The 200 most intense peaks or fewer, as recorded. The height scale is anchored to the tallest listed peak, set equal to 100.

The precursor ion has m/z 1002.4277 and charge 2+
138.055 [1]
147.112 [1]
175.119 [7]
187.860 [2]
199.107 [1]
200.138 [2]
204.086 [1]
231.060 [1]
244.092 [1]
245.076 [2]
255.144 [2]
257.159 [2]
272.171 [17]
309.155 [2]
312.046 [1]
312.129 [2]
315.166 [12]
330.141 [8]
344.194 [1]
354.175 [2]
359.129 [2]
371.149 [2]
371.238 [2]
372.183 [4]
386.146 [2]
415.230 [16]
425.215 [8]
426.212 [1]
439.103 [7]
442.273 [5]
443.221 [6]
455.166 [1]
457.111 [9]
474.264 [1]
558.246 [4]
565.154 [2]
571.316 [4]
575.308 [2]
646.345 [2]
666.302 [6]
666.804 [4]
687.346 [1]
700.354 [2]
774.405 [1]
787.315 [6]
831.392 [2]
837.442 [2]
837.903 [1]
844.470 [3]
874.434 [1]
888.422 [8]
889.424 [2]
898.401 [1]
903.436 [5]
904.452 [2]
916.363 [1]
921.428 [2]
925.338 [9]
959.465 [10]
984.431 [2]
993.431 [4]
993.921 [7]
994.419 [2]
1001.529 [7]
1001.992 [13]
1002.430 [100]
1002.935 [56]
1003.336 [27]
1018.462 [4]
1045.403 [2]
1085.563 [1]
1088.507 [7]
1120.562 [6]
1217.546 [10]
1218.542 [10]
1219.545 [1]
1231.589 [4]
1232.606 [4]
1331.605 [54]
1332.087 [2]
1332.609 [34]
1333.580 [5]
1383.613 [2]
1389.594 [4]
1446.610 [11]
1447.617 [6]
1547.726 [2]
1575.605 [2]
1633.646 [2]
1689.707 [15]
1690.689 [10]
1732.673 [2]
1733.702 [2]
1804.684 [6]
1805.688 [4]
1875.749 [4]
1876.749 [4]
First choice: KAN[+0.9840]GGEGGDEEAGMEEAVPR
How sure: secure, 98%
Other possibilities: none
Calculated mass: 2002.8538 Da; Precursor mass error: -6.5 ppm; Matched intensity: 52%; Cleavages seen: 17 of 19; From protein: CDC42 effector protein 4 (CDC42EP4, F7F354); Protein positions: 146-165; Neutral mass: 2002.841 Da
Identified fragments: [(175.119, "y1"), (272.171, "y2"), (371.238, "y3"), (442.273, "y4"), (571.316, "y5"), (700.354, "y6"), (831.392, "y7"), (888.422, "y8"), (959.465, "y9"), (1088.507, "y10"), (1217.546, "y11"), (1389.594, "y13"), (1446.610, "y14"), (1689.707, "y17"), (1875.749, "y19"), (200.138, "b2"), (315.166, "b3"), (372.183, "b4"), (558.246, "b6"), (787.315, "b9"), (916.363, "b10"), (1045.403, "b11"), (1633.646, "b17"), (1732.673, "b18"), (255.144, "y2-NH3"), (354.175, "b4-H2O"), (344.194, "a4"), (993.431, "p-H2O^2"), (993.921, "p-NH3^2"), (1002.430, "p^2"), (244.092, "internal AN[+0.9840]G"), (245.076, "internal DE"), (889.424, "y8+i"), (994.419, "p-NH3^2+i"), (1002.935, "p^2+i"), (1218.542, "y11+i"), (1219.545, "y11+2i"), (1447.617, "y14+i"), (1876.749, "y19+i")]

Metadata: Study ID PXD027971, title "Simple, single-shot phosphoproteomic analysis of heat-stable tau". The study's record names Macaca mulatta and Rattus norvegicus. Conditions of this sample: material: dorsolateral prefrontal cortex; time: 25.3 years of age; age group: aged; extract: heat-stable fraction, total lysate (unenriched). The digestion used trypsin. Spectrometer: Q Exactive.